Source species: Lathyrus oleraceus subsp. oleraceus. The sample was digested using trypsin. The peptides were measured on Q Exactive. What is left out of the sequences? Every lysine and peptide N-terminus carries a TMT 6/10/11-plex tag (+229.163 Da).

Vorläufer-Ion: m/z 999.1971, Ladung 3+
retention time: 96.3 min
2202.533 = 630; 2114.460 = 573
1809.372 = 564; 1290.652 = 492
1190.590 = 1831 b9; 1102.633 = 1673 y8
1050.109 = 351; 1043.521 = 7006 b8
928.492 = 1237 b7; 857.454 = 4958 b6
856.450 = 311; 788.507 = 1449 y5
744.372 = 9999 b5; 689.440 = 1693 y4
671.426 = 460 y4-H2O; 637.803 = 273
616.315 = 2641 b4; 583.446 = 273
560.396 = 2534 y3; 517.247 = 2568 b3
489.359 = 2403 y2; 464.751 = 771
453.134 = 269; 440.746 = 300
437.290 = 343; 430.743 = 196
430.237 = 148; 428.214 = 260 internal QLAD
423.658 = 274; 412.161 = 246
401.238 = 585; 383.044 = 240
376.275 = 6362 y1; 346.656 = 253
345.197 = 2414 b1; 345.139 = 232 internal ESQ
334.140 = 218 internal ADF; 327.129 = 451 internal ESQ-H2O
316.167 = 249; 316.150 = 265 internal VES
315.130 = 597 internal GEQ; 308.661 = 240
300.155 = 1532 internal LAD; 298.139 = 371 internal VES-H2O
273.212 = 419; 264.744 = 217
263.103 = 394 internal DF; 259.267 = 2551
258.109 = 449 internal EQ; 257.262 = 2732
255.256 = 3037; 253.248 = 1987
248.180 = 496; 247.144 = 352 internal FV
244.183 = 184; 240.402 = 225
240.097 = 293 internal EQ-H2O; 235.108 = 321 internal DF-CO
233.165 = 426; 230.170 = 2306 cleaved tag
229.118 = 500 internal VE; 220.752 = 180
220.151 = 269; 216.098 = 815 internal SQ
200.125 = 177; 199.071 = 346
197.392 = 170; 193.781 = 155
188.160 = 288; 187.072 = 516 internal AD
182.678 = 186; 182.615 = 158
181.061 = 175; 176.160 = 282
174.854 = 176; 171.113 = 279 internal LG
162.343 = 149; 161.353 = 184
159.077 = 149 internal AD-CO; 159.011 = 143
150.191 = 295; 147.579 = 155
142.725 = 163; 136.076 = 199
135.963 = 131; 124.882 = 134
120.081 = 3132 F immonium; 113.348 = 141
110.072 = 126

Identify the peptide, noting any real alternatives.
N[Deamidated]GDVQLADFVESQFLGEQVEAIK
Probability correct: 0.98

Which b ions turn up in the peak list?
b1, b3, b4, b5, b6, b7, b8 and b9.

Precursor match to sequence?
The computed m/z is 999.1937; the error is therefore +3.4 ppm.

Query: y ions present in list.
y1, y2, y3, y4, y5 and y8.